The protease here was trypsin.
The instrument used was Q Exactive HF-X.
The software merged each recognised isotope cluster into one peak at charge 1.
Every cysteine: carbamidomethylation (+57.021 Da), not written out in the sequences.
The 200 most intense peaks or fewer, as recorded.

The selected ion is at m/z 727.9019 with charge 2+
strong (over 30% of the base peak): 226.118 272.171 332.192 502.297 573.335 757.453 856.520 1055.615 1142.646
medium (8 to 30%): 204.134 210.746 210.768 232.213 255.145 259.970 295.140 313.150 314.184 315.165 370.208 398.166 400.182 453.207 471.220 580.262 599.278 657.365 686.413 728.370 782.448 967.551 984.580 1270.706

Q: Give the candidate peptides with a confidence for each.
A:
  SPQSAQVALAGIQGK, very strong, 99%

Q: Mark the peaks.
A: 204.134: y2, 226.118: int. PQ, 295.140: b3-18, 313.150: b3, 314.184: y3-18, 315.165: y3-17, 332.192: y3, 370.208: int. AQVA, 400.182: b4, 453.207: b5-18, 471.220: b5, 502.297: y5, 573.335: y6, 599.278: b6, 686.413: y7, 757.453: y8, 856.520: y9, 967.551: y10-17, 984.580: y10, 1055.615: y11, 1142.646: y12, 1270.706: y13